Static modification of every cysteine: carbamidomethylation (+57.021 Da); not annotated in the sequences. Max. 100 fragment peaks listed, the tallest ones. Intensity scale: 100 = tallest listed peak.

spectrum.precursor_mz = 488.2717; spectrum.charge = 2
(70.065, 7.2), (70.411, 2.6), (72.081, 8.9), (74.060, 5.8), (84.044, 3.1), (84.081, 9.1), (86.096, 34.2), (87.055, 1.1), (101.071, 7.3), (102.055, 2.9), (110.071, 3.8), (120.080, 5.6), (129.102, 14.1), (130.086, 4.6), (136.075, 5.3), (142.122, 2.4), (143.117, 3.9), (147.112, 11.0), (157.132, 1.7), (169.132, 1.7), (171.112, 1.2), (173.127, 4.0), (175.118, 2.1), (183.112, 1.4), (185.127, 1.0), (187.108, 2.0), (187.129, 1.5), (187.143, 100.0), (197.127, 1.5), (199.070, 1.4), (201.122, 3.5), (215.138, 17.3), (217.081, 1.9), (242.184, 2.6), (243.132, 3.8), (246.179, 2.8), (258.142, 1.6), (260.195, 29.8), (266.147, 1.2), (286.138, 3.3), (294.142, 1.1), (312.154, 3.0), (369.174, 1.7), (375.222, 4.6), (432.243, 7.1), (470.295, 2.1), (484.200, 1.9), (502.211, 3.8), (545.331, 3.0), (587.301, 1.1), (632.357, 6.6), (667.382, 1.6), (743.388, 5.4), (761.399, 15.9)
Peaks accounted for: 147.112 = y1, 260.195 = y2, 375.222 = y3, 432.243 = y4, 545.331 = y5, 632.357 = y6, 761.399 = y7, 215.138 = b2, 129.102 = y1-H2O, 130.086 = y1-NH3, 242.184 = y2-H2O, 743.388 = y7-H2O, 197.127 = b2-H2O, 74.060 = a1, 187.143 = a2, 143.117 = int LG-CO, 171.112 = int LG, 173.127 = int SL-CO, 183.112 = int SL-H2O, 199.070 = int ES-H2O, 201.122 = int SL, 217.081 = int ES, 243.132 = int IE, 258.142 = int SLG, 286.138 = int LGD, 84.044 = immonium E-H2O, 84.081 = immonium K-NH3, 86.096 = immonium L/I, 102.055 = immonium E
Putative IDs:
1) TIESLGDLK - near certain, 99%
Modifications: none
Formula: C42H74N10O16
Monoisotopic mass: 974.5284 Da
Error: +0.4 ppm
Explained intensity: 80%
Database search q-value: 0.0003
Observed mass: 974.529 Da

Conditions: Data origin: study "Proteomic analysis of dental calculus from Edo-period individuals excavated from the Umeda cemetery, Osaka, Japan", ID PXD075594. Sample conditions: organism: Homo sapiens; material: dental calculus (archaeological). Proteins were proteolysed with trypsin. MS2 spectra: HCD, acquired on Q Exactive Plus.